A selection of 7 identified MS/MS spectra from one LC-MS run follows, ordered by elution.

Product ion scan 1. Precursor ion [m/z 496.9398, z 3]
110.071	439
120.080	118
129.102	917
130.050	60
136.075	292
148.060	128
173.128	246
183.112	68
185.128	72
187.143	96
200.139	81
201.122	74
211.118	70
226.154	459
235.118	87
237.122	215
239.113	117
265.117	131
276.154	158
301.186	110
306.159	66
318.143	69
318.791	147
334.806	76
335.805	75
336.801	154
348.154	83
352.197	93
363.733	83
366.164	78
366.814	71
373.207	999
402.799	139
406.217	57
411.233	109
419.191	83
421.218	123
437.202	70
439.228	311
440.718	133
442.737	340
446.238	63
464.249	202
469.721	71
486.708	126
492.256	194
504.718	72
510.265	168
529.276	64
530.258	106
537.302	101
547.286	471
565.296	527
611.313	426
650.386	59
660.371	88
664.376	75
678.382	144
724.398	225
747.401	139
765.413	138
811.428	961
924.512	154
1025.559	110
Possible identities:
  KATYTISITHPKE	very strong
Modifications: none | Mass error: -0.6 ppm | Explained intensity: 72% | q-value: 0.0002
Peak annotations: y1 (148.060), y2 (276.154), y3 (373.207), y4 (510.265), y5 (611.313), y5^2 (306.159), y6 (724.398), y7 (811.428), y7^2 (406.217), y8 (924.512), y9 (1025.559), b2 (200.139), b3 (301.186), b4 (464.249), b5 (565.296), b6 (678.382), b7 (765.413), y1-18 (130.050), y4-18 (492.256), b2-17 (183.112), b4-18 (446.238), b5-18 (547.286), b6-18 (660.371), b7-18 (747.401), a5 (537.302), a6 (650.386), IS-28 internal (173.128), IS internal (201.122), TH-28 internal (211.118), PK internal (226.154), HP internal (235.118), TY-28 internal (237.122), TH internal (239.113), TY internal (265.117), TYT-18 internal (348.154), ITH internal (352.197), TYT internal (366.164), ATYT internal (437.202), SITH internal (439.228), immonium H (110.071), immonium Y (136.075)

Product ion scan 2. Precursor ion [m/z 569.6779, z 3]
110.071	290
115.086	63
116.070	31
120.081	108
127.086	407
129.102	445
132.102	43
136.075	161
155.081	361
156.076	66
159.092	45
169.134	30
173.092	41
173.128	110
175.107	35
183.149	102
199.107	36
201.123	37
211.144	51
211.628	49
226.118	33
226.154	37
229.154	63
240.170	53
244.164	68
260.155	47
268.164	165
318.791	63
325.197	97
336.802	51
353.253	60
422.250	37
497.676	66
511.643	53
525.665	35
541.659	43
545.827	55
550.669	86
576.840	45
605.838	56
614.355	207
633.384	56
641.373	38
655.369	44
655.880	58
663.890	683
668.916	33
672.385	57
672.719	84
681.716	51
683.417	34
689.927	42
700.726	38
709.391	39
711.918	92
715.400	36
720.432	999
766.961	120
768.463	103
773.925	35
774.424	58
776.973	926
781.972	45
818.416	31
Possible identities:
  GPLIVHKRSRFIQVG	strong
Modifications: none | Mass error: +0.9 ppm | Explained intensity: 64% | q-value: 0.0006
Peak annotations: y2 (175.107), y9^2 (545.827), y10^2 (614.355), y11^2 (663.890), y12^2 (720.432), y13^2 (776.973), y14^3 (550.669), b2 (155.081), b3 (268.164), b13^2 (766.961), y10-17^2 (605.838), y12-17^2 (711.918), y13-17^2 (768.463), a2 (127.086), a3 (240.170), PL-28 internal (183.149), PL internal (211.144), immonium H (110.071), immonium F (120.081)

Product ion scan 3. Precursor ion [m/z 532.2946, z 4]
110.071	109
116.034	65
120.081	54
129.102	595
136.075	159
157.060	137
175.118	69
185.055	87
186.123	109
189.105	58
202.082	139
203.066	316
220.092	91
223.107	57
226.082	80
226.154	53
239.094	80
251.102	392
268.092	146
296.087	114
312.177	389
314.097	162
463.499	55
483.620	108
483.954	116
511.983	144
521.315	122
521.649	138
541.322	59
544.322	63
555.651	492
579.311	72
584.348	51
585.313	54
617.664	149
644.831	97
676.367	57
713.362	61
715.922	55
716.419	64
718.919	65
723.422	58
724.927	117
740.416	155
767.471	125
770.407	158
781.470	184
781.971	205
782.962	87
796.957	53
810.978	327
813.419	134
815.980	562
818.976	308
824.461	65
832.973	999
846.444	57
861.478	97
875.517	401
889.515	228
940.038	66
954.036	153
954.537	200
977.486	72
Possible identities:
  GKKLRVFVYRNSLCIENS	strong
Modifications: none | Mass error: +1.3 ppm | Explained intensity: 40% | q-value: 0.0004
Peak annotations: y2 (220.092), b2 (186.123), b12^2 (724.927), b12^3 (483.620), b13^2 (781.470), b13^3 (521.315), b14^2 (832.973), b14^3 (555.651), b15^2 (889.515), b16^2 (954.036), y2-18 (202.082), y2-17 (203.066), b12-18^2 (715.922), b12-17^2 (716.419), b14-17^2 (824.461), immonium F (120.081), immonium Y (136.075), b12^3 13C (483.954), b13^3 13C (521.649), b13^2 13C (781.971), b16^2 13C (954.537)

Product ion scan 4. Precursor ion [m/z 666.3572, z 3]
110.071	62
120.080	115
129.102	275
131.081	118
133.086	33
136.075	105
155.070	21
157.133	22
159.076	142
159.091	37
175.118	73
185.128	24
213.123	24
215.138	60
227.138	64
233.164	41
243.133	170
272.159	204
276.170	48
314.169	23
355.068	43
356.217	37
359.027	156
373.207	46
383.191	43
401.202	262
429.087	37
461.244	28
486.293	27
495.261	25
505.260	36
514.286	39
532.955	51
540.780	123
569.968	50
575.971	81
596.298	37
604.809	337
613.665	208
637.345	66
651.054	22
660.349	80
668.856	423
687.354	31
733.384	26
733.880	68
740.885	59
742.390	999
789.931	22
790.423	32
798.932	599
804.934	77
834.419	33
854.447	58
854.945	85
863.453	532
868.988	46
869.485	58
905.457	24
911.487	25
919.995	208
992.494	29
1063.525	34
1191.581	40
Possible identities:
  SALEIFKQASAFSRASQR	very strong
Modifications: none | Mass error: +0.4 ppm | Explained intensity: 82% | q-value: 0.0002
Peak annotations: y1 (175.118), y4 (461.244), y9^2 (505.260), y10^2 (540.780), y11^2 (604.809), y12^2 (668.856), y13^2 (742.390), y14^2 (798.932), y15^2 (863.453), y15^3 (575.971), y16^2 (919.995), y16^3 (613.665), y17^3 (637.345), b2 (159.076), b3 (272.159), b4 (401.202), b5 (514.286), y6-17 (687.354), y7-17 (834.419), y8-17 (905.457), y9-17 (992.494), y10-17 (1063.525), y11-17 (1191.581), y11-17^2 (596.298), y13-18^2 (733.384), y13-17^2 (733.880), y14-18^2 (789.931), y14-17^2 (790.423), y15-18^2 (854.447), y15-17^2 (854.945), y16-17^2 (911.487), b4-18 (383.191), a2 (131.081), a4 (373.207), a5 (486.293), parent-18^3 (660.349), AL-28 internal (157.133), AL internal (185.128), LE-28 internal (215.138), LE internal (243.133), FK internal (276.170), ALE internal (314.169), LEI internal (356.217), immonium F (120.080)

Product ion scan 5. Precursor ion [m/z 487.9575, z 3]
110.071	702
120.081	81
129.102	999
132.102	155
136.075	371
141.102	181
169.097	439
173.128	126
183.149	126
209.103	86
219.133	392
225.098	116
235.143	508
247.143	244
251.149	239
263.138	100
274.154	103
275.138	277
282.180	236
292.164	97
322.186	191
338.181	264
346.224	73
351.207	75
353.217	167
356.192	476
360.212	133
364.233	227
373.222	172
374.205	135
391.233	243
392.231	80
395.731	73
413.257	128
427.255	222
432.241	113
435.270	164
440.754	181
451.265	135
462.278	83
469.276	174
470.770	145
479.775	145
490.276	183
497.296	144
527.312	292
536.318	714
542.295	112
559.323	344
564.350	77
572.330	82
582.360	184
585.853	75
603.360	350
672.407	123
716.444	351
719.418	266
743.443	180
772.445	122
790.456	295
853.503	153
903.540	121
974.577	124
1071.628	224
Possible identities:
  KYVPAIAHLIHSL	very strong
Modifications: none | Mass error: +0.2 ppm | Explained intensity: 78% | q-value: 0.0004
Peak annotations: y1 (132.102), y2 (219.133), y3 (356.192), y4 (469.276), y4^2 (235.143), y5 (582.360), y6 (719.418), y6^2 (360.212), y7 (790.456), y7^2 (395.731), y8 (903.540), y9 (974.577), y10 (1071.628), y10^2 (536.318), y11^2 (585.853), b2 (292.164), b3 (391.233), b5 (559.323), b6 (672.407), b7 (743.443), b8^2 (440.754), b9^2 (497.296), y3-18 (338.181), y4-18 (451.265), y5-18 (564.350), y6-18^2 (351.207), y7-18 (772.445), y10-18^2 (527.312), b2-18 (274.154), b2-17 (275.138), b3-18 (373.222), b3-17 (374.205), b5-17 (542.295), b8-17^2 (432.241), PA-28 internal (141.102), PA internal (169.097), AH internal (209.103), HS internal (225.098), HL internal (251.149), YV internal (263.138), PAI internal (282.180), IAH internal (322.186), PAIA internal (353.217), HLI internal (364.233), IAHL internal (435.270), PAIAH internal (490.276), PAIAHL internal (603.360), immonium H (110.071), immonium Y (136.075)

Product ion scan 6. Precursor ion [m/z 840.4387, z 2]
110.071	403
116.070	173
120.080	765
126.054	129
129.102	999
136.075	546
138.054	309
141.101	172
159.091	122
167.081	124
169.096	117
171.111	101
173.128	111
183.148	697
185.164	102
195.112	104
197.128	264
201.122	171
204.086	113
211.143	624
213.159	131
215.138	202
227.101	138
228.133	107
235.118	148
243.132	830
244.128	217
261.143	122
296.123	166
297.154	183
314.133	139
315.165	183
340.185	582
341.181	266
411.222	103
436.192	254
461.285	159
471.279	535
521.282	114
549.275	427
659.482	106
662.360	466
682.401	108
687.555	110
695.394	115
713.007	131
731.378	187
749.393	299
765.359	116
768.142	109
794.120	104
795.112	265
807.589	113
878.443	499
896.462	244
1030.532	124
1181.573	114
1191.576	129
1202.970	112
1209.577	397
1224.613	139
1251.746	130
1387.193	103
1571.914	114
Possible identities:
  SNPHLLSFPSEPLEL	very strong
Modifications: none | Mass error: +3.7 ppm | Explained intensity: 43% | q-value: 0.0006
Peak annotations: y2 (261.143), y4 (471.279), b4 (436.192), b5 (549.275), b6 (662.360), b7 (749.393), b8 (896.462), b11 (1209.577), y2-18 (243.132), b7-18 (731.378), b8-18 (878.443), b11-18 (1191.576), a5 (521.282), PSE-18 internal (296.123), PSE internal (314.133), EPL internal (340.185), PHLL internal (461.285), immonium H (110.071), immonium F (120.080)

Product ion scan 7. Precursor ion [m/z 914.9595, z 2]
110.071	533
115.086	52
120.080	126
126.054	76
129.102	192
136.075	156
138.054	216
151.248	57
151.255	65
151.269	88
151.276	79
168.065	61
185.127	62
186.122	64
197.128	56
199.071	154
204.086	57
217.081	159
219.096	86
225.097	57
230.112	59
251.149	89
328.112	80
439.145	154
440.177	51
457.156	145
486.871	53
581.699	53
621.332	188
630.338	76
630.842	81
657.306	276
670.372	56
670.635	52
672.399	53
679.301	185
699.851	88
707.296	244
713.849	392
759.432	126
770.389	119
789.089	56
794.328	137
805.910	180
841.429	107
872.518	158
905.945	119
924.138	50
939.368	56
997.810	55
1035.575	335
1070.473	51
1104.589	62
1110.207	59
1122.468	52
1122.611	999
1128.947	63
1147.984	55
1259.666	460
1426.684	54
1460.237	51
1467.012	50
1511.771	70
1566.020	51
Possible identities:
  (-17.03)-QESELHSYLSRLIAAE	very strong
Modifications: cyclisation to pyroglutamate on the N-terminus | Mass error: +2.3 ppm | Explained intensity: 72% | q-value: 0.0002
Peak annotations: y2 (219.096), y6 (672.399), y7 (759.432), y8 (872.518), y9 (1035.575), y10 (1122.611), y11 (1259.666), y11^2 (630.338), b3 (328.112), b4 (457.156), b6 (707.296), b7 (794.328), b9 (1070.473), b11^2 (657.306), b12 (1426.684), b12^2 (713.849), b13^2 (770.389), b14^2 (805.910), b15^2 (841.429), y11-18^2 (621.332), b4-18 (439.145), a6 (679.301), parent-18^2 (905.945), IA internal (185.127), ES-18 internal (199.071), ES internal (217.081), HS internal (225.097), LH internal (251.149), immonium H (110.071), immonium Y (136.075), y11^2 13C (630.842)

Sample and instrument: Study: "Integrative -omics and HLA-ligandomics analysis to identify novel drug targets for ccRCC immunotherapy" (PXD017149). Organism of origin: Homo sapiens. Experimental condition: material: tumor tissue; clinical group: clear cell renal cell carcinoma; extract: HLA class II peptides (Tü39 and L243 immunoprecipitation). Protease treatment was omitted before the peptides were measured. How were the spectra acquired? On LTQ Orbitrap, using HCD.